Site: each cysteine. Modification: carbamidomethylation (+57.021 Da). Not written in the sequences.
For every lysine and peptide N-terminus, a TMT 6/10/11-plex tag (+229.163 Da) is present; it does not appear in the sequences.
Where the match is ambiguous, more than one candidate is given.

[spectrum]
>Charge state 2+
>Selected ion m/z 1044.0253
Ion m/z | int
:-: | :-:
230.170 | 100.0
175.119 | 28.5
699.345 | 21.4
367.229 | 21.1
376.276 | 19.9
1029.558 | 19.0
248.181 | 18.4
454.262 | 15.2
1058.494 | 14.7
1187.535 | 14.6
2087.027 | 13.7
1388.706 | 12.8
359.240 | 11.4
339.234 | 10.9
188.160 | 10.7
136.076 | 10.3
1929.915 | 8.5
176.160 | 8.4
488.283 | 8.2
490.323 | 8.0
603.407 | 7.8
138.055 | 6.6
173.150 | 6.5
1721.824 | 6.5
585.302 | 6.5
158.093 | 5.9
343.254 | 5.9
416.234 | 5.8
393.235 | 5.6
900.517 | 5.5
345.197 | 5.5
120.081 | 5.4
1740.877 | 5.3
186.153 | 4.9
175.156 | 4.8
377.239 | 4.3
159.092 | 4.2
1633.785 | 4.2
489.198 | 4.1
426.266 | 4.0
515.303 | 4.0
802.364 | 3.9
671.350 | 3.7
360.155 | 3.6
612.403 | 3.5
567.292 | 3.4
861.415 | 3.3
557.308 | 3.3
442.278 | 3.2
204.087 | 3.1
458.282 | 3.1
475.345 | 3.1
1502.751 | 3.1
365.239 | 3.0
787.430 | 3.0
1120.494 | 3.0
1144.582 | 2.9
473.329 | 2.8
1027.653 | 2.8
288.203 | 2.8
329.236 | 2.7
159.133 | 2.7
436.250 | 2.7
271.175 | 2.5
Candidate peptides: {"HSMNPFDEIAVEEAIR": "99%"}
Elemental formula: C88[13C]4H144N23[15N]O29S | Monoisotopic mass: 2086.0356 Da | Mass error: +0.2 ppm | Intensity explained: 61% | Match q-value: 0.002
Fragment annotation: 230.170 intact tag | 175.119 y1 | 699.345 b4 | 367.229 b1 | 1029.558 y9 | 454.262 b2 | 1058.494 b7 | 1187.535 b8 | 1388.706 y12 | 359.240 y3 | 339.234 a1 | 488.283 y4 | 585.302 b3 | 158.093 y1-NH3 | 900.517 y8 | 120.081 Imm-F | 1633.785 y14 | 489.198 internal PFDE | 426.266 a2 | 671.350 a4 | 360.155 internal PFD | 567.292 b3-H2O | 557.308 a3 | 1502.751 y13 | 787.430 y7 | 1144.582 y10 | 288.203 y2 | 436.250 b2-H2O | 271.175 y2-NH3

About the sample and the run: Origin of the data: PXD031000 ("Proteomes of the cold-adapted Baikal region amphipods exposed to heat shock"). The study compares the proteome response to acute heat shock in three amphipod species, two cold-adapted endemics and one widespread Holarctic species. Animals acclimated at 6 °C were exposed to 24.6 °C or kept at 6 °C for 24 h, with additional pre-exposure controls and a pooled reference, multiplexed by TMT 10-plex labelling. The sample: organism: Eulimnogammarus cyaneus; material: whole body; mixed conditions: heat shock (24.6 °C, 24 h), control 6 °C before and after exposition, pooled reference. Proteins were subjected to digestion with trypsin. The experiment used Q Exactive as its mass spectrometer. These are deconvoluted peaks, so an ion of higher charge, the precursor included, can appear at its 1+ m/z.